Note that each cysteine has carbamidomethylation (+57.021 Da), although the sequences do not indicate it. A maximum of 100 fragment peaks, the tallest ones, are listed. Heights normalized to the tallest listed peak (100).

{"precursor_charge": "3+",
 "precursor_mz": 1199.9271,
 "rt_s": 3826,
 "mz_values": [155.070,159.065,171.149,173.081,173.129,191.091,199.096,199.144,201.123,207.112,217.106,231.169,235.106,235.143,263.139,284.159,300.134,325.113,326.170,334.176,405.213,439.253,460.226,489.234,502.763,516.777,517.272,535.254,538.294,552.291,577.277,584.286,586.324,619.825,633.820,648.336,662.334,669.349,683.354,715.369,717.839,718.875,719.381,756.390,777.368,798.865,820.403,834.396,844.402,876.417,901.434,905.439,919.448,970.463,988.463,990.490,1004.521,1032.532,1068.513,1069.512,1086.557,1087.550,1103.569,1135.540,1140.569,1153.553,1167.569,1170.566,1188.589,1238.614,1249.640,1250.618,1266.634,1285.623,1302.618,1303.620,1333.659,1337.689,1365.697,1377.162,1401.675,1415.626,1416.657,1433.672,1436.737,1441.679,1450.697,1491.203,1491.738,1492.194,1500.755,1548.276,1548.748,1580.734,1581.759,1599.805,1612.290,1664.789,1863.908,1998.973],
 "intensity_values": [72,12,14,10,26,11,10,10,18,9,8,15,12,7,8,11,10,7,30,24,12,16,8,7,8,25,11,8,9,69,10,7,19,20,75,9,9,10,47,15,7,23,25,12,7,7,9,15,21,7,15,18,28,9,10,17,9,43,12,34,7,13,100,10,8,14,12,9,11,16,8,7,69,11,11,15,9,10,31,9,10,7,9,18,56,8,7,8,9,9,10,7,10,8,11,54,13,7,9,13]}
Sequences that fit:
#1 VVGEKDQYIAYVAYPLDLFEEGSVTNMFTSIV	0.90
Formula: C166H249N35O52S; Monoisotopic mass: 3596.7637 Da; Precursor mass error: -1.2 ppm; Cleavages seen: 11 of 31; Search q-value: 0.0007; Precursor neutral mass: 3596.759 Da; Peptide ends: one end was not made by the enzyme; Order taken from the database: G3-Q7, P15-G22, S23-S30, I31-V32
What each peak is: y(2) = 231.169 | y(18) = 1998.973 | b(2) = 199.144 | b(7) = 756.390 | b(8) = 919.448 | b(8)++ = 460.226 | b(9) = 1032.532 | b(9)++ = 516.777 | b(10) = 1103.569 | b(10)++ = 552.291 | b(11) = 1266.634 | b(11)++ = 633.820 | b(12) = 1365.697 | b(12)++ = 683.354 | b(13) = 1436.737 | b(13)++ = 718.875 | b(14) = 1599.805 | b(22)++ = 1250.618 | b(8)-H2O = 901.434 | b(10)-NH3 = 1086.557 | b(23)-NH3++ = 1285.623 | b(28)-NH3++ = 1581.759 | a(2) = 171.149 | internal-VT-CO = 173.129 | internal-VT = 201.123 | internal-AY-CO = 207.112 | internal-AY = 235.106 | internal-YV-CO = 235.143 | internal-YV = 263.139 | internal-PLD = 326.170 | internal-AYV = 334.176 | internal-QYI = 405.213 | internal-PLDL = 439.253 | internal-YPLD = 489.234 | internal-KDQY = 535.254 | internal-PLDLF = 586.324 | internal-PLDLFE = 715.369 | b(13)++ isotope = 719.381

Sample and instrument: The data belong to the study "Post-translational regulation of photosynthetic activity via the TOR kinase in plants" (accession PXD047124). Sample origin: Nicotiana benthamiana. Conditions of this sample: material: leaf; treatment: AZD-8055 (TOR inhibitor); dose: 10 µM. Proteins were digested with trypsin. Acquired on Q Exactive with HCD.